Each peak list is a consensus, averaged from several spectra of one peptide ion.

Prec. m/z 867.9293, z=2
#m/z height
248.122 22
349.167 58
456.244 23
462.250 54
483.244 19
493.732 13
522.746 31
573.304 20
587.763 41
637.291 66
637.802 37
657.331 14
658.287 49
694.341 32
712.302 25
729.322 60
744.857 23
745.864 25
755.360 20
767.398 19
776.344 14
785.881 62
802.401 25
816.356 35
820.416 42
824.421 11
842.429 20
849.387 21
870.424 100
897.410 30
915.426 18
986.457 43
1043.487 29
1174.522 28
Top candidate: C[Carbamidomethyl]ALQNAASVAGMVLTTQ
Conf.: 99%
PTMs: carbamidomethylation on C1 | Matched intensity: 46% | Bonds covered: 10 of 16 | Order not shown by the fragments: C1-A6, T16-Q17
Annotation: y2 = 248.122, y3 = 349.167, y4 = 462.250, b6 = 658.287, b7-NH3 = 712.302, b7 = 729.322, y8-H2O = 802.401, b8 = 816.356, y8 = 820.416, b9-H2O = 897.410, b9 = 915.426, b10 = 986.457, b11 = 1043.487, b12 = 1174.522

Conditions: The sample was obtained from Zea mays. Fragmentation | CID.